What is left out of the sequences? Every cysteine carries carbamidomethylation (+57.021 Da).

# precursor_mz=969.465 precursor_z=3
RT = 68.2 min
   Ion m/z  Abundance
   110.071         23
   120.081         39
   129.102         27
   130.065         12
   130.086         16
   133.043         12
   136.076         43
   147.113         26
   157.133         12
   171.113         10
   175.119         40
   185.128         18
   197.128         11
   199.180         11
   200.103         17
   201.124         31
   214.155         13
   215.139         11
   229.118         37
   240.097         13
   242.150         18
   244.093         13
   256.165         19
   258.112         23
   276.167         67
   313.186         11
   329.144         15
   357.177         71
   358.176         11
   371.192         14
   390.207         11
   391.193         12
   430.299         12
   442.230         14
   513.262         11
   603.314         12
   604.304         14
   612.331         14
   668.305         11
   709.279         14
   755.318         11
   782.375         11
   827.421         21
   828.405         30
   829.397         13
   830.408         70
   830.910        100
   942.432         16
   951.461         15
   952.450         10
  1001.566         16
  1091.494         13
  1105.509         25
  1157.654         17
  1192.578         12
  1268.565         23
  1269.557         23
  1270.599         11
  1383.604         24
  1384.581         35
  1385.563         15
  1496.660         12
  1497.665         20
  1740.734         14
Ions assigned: 175.119 y_1+, 276.167 y_2+, 390.207 y_3+, 603.314 y_5+, 827.421 y_7+, 942.432 y_8+, 1105.509 y_9+, 1268.565 y_10+, 1383.604 y_11+, 1496.660 y_12+, 1740.734 y_14+, 1091.494 y_18++, 229.118 b_2+, 357.177 b_3+, 612.331 b_6+, 201.124 a_2+, 256.165 internal IAA, 313.186 internal QIA, 329.144 internal AQE, 371.192 internal EQI, 442.230 internal EQIA, 110.071 H immonium, 136.076 Y immonium, 1497.665 y_12+ 13C
Matches:
  VEQIAAIAQELN(+0.98)ELDYYDSHNVNTR - 40%
  VEQIAAIAQELNELDYYDSHNVN(+0.98)TR - 30%
  anything else - 30%
Observed mass: 2905.373 Da

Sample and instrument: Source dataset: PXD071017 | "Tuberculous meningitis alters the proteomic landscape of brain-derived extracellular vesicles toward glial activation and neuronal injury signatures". Species sampled: Oryctolagus cuniculus. The sample: material: brain-derived extracellular vesicles. Digestion protease: trypsin. Analysis was carried out on Orbitrap Exploris 240.